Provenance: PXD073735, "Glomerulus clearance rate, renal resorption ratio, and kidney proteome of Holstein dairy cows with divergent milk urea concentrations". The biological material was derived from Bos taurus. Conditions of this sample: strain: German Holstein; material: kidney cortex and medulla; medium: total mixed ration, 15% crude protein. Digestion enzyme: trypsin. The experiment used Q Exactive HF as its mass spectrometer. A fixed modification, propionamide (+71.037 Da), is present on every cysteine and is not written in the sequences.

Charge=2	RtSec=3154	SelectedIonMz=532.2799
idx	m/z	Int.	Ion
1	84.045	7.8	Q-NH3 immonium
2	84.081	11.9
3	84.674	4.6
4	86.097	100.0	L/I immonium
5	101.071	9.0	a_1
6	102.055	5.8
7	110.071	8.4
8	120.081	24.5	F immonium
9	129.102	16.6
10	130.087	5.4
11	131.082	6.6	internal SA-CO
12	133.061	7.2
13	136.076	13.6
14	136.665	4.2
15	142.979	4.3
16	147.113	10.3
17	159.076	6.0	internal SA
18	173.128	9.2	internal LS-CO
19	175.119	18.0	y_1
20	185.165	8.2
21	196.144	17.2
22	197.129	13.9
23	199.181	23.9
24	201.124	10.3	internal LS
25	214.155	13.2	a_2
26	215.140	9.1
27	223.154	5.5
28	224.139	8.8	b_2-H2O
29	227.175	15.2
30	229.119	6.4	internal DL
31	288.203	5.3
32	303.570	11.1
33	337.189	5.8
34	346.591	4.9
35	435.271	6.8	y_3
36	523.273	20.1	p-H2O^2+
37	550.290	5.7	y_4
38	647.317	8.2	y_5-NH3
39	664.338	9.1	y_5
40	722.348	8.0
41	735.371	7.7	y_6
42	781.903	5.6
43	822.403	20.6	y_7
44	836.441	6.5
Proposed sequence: QLSANDLFR
Probability: 99%
Elemental formula: C46H74N14O15
Monoisotopic mass: 1062.5458 Da
Error: -0.5 ppm
Intensity explained: 56%
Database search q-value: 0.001
Precursor neutral mass: 1062.545 Da